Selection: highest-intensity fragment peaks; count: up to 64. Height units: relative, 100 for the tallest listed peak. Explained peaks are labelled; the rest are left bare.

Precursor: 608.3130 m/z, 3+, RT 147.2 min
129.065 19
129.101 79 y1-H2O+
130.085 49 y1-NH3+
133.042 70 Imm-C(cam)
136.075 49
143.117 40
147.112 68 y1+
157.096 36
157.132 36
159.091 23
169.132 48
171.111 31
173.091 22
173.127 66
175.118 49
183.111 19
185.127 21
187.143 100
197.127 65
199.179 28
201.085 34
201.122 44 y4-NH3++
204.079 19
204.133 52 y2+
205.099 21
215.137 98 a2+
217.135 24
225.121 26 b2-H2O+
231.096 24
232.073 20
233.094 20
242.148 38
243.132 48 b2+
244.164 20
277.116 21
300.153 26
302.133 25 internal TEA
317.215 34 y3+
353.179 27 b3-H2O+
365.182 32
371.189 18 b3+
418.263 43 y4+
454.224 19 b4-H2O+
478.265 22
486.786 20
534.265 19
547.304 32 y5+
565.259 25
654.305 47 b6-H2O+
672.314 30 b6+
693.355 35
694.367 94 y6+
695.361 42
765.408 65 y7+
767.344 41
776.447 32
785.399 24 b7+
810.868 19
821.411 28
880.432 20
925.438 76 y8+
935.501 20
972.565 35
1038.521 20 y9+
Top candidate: ELQTEALLC[+57.0215]AFETLGK
Match confidence: 99%
Next best: -
Modifications: carbamidomethylation on C9; Calculated mass: 1821.9183 Da; Precursor mass error: -0.6 ppm; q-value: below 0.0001; From protein: Ecm29 proteasome adaptor and scaffold (ECPAS, A0A671YEI5); Protein positions: 1683-1698; Taxon: Sparus aurata

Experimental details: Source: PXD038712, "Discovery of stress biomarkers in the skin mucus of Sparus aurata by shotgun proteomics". The biological material was derived from Sparus aurata. Recorded for this sample: material: skin mucus; treatment: hypoxia. Enzymatic digestion was performed using trypsin. Analysis was carried out on Q Exactive.